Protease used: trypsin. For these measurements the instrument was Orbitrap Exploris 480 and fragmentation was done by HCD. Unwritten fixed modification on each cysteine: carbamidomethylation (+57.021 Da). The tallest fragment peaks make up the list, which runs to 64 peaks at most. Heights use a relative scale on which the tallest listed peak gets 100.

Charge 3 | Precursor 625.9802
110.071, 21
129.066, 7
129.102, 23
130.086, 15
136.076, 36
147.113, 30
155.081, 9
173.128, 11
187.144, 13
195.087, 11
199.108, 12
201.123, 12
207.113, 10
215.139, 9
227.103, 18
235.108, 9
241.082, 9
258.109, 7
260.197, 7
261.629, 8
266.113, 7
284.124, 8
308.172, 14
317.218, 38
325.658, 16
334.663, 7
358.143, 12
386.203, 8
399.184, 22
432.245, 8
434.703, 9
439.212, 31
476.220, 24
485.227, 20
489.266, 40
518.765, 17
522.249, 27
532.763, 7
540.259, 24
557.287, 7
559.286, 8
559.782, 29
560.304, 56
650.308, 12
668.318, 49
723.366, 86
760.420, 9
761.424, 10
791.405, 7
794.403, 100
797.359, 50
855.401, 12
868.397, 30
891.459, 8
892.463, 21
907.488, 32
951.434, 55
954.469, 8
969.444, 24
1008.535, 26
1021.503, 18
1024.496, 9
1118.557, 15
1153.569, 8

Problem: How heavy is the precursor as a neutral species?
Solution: 1874.919 Da, i.e. (m/z − 1.00728) × 3.

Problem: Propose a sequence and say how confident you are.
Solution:
1) HGLMTQEATLAYAGDGLK - secure, 99%

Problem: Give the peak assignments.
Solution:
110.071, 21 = immonium H
129.066, 7 = internal AG
129.102, 23 = y1-H2O
130.086, 15 = y1-NH3
136.076, 36 = immonium Y
147.113, 30 = y1
155.081, 9 = unknown
173.128, 11 = unknown
187.144, 13 = internal TL-CO
195.087, 11 = b2
199.108, 12 = unknown
201.123, 12 = unknown
207.113, 10 = internal AY-CO
215.139, 9 = internal TL
227.103, 18 = unknown
235.108, 9 = internal AY
241.082, 9 = unknown
258.109, 7 = internal QE
260.197, 7 = y2
261.629, 8 = b5-H2O++
266.113, 7 = unknown
284.124, 8 = unknown
308.172, 14 = b3
317.218, 38 = y3
325.658, 16 = b6-H2O++
334.663, 7 = b6++
358.143, 12 = unknown
386.203, 8 = unknown
399.184, 22 = b7++
432.245, 8 = y4
434.703, 9 = b8++
439.212, 31 = b4
476.220, 24 = b9-H2O++
485.227, 20 = b9++
489.266, 40 = y5
518.765, 17 = unknown
522.249, 27 = b5-H2O
532.763, 7 = b10-H2O++
540.259, 24 = b5
557.287, 7 = unknown
559.286, 8 = unknown
559.782, 29 = unknown
560.304, 56 = y6
650.308, 12 = b6-H2O
668.318, 49 = b6
723.366, 86 = y7
760.420, 9 = unknown
761.424, 10 = unknown
791.405, 7 = unknown
794.403, 100 = y8
797.359, 50 = b7
855.401, 12 = unknown
868.397, 30 = b8
891.459, 8 = unknown
892.463, 21 = unknown
907.488, 32 = y9
951.434, 55 = b9-H2O
954.469, 8 = unknown
969.444, 24 = b9
1008.535, 26 = y10
1021.503, 18 = unknown
1024.496, 9 = unknown
1118.557, 15 = unknown
1153.569, 8 = b11

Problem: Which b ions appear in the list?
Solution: b2, b3, b4, b5, b6, b7, b8, b9 and b11.

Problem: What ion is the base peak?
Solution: The ion at m/z 794.403 is y8, corresponding to the last 8 residues (AYAGDGLK), charge 1+.

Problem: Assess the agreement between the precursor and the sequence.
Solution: The mass error is -0.5 ppm, as the calculated m/z is 625.9805.

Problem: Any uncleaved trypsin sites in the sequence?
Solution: No.